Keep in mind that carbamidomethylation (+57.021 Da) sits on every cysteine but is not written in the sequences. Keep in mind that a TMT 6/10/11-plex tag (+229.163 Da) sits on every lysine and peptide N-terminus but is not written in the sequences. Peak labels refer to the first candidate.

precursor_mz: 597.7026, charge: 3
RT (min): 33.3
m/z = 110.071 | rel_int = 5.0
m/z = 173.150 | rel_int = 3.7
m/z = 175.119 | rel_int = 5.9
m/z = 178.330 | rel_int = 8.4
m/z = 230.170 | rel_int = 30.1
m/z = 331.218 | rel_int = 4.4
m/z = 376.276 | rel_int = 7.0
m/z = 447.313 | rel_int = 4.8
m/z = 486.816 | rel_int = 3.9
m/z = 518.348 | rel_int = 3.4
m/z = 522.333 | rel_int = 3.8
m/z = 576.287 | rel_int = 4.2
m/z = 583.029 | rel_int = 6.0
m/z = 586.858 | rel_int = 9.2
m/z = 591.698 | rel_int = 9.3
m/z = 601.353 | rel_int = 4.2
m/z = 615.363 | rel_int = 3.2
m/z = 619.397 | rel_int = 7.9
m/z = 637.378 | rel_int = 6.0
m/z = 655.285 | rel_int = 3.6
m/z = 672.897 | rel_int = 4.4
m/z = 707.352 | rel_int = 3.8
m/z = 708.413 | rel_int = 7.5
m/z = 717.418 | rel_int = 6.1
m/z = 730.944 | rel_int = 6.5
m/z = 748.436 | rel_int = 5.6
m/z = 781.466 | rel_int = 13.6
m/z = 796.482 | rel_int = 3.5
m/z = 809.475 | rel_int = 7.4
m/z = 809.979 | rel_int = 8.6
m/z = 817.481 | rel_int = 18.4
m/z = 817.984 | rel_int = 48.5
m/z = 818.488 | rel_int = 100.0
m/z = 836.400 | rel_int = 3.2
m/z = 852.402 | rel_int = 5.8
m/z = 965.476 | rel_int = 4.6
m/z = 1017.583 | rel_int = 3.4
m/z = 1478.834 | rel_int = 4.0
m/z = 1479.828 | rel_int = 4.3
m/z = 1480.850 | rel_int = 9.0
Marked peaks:
ion	m/z
y1 +K	376.276
y2 +A	447.313
y3 +A	518.348
y4 +T	619.397
y5 +E	748.436
y10++	730.944
b1 +T	331.218
b4 +GLN	615.363
b5++ +K	486.816
b6++ +A	522.333
b7++ +E	586.858
b8++ +T	637.378
b9++ +A	672.897
b10++ +A	708.413
parent-H2O+++	591.698
tag ion	230.170
First choice: TGLNKAETAAK (prob. 99%)
Molecular formula: C70[13C]12H142N17[15N]3O23; Monoisotopic mass: 1790.0870 Da; Error: -0.6 ppm; Bond coverage: 8 of 10; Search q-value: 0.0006; Observed mass: 1790.086 Da; Cleavage: one end was not made by the enzyme; Order not fixed by the main ion series: G2-N4

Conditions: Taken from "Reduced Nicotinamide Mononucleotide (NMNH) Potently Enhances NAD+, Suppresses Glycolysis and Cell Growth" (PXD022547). Sample origin: Homo sapiens. Conditions of this sample: material: cultured cells. Digestion was done with trypsin. Measured on Orbitrap Fusion Lumos (HCD).